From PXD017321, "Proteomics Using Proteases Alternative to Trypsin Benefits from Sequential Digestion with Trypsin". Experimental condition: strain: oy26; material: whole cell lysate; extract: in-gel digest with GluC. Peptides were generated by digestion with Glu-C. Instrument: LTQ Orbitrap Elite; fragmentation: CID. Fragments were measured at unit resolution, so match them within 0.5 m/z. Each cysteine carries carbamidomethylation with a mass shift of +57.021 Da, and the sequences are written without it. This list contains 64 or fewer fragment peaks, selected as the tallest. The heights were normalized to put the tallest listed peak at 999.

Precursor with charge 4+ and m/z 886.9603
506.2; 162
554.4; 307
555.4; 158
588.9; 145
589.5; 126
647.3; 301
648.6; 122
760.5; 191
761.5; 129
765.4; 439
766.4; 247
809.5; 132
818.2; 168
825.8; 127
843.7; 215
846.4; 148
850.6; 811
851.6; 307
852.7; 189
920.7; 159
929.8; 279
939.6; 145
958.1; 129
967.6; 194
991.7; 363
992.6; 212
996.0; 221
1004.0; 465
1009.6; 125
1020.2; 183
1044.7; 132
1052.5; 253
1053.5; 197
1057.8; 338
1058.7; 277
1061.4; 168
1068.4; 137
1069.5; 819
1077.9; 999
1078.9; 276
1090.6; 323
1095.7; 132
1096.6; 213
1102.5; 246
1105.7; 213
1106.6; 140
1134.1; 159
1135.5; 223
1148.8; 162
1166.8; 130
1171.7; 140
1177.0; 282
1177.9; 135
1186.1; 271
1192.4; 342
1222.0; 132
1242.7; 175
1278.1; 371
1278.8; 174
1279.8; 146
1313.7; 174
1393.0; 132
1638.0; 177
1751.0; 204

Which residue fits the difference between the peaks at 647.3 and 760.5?
Observed difference: 113.2. Matching residue: leucine or isoleucine (L/I). Residue mass: 113.1.

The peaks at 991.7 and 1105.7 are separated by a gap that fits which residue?
For a gap of 114.0, the match is asparagine (N), with residue mass 114.0.

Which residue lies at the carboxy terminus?
Glutamate (E).

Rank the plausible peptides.
  [Acetyl]-AQVGRPNILNATDEDIKQLLAANCHIGSKNLE, probability 99%

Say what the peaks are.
[(554.4, "b5"), (588.9, "b11(2+)"), (647.3, "y6"), (760.5, "y7"), (765.4, "b7"), (766.4, "b7 iso1"), (850.6, "a8"), (939.6, "b17(2+)"), (991.7, "b9"), (992.6, "b9 iso1"), (1057.8, "y9 or b29(3+)"), (1105.7, "b10"), (1106.6, "b10 iso1"), (1171.7, "y10"), (1242.7, "y11"), (1278.1, "y23(2+)"), (1313.7, "y12")]